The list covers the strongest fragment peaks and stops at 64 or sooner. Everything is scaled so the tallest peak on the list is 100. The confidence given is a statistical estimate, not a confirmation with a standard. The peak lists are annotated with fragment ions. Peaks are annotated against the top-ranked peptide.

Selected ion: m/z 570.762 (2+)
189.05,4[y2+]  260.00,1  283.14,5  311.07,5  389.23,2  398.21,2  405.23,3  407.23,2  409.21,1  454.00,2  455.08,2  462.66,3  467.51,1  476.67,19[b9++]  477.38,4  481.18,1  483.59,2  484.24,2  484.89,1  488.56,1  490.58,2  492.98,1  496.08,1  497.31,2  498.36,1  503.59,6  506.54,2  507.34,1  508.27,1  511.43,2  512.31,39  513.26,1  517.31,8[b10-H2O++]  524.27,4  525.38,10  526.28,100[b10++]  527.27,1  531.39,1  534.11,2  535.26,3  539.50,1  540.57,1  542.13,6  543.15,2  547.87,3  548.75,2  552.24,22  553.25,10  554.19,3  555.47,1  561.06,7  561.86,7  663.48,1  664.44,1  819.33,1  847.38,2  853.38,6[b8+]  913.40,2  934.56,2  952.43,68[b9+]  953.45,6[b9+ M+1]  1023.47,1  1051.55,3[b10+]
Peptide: GAVDDHEEVVA
Chance of being right: 0.99
Modified residues: none
Chemical formula: C47H73N13O20
Calculated monoisotopic mass: 1139.5095 Da
Share of listed intensity explained: 52%
Backbone bonds with an ion: 3 of 10
Order not fixed by the main ion series: G1-E8

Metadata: Organism: Haloferax volcanii. The study characterises the small RNA s479 of the halophilic archaeon Haloferax volcanii by comparing a s479 deletion strain with the wild type. Triplicate cultures of each strain were split into cytosolic and membrane fractions, and each fraction was analysed by label-free GeLC-MS/MS to find proteins under s479 control. Recorded for this sample: strain: H66; genotype: wild type; material: cells; extract: cytosolic fraction; medium: Hv-Ca medium with uracil; time: exponential phase (OD650 0.6-0.74). The protein sample was treated with trypsin for digestion. Recorded with CID fragmentation (instrument: LTQ Orbitrap Velos). Fragment masses are of low resolution, good to about 0.5 m/z.